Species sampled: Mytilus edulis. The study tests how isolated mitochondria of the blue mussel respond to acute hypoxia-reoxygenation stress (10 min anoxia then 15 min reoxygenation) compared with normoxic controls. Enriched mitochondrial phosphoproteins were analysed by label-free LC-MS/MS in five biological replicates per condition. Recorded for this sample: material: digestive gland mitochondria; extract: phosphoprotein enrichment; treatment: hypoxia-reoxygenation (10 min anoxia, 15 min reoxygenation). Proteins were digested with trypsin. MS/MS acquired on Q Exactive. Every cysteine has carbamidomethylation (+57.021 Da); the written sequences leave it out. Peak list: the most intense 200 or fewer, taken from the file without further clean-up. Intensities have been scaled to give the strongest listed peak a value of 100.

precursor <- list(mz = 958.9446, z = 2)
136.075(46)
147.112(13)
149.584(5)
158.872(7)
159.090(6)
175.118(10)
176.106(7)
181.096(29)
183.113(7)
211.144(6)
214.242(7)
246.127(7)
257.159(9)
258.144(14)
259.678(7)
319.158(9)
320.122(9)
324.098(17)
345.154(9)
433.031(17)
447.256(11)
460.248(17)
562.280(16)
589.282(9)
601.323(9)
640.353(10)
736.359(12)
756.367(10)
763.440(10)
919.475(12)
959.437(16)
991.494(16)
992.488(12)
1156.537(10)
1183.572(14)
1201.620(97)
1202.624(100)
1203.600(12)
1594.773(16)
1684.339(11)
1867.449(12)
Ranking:
#1 YCSTGFPIGCLVDKDGK | 90%
Matched intensity: 49%
Bonds covered: 7 of 16
Observed mass: 1915.875 Da
Residues whose order the peaks leave open: Y1-C2, S3-F6, P7-I8, G9-V12, D15-G16
Identified fragments: 136.075 imm Y, 147.112 y1+, 319.158 y3+, 324.098 b2+, 447.256 y4+, 562.280 y5+, 601.323 y11++, 991.494 y9+, 1201.620 y11+, 1202.624 y11+ isotope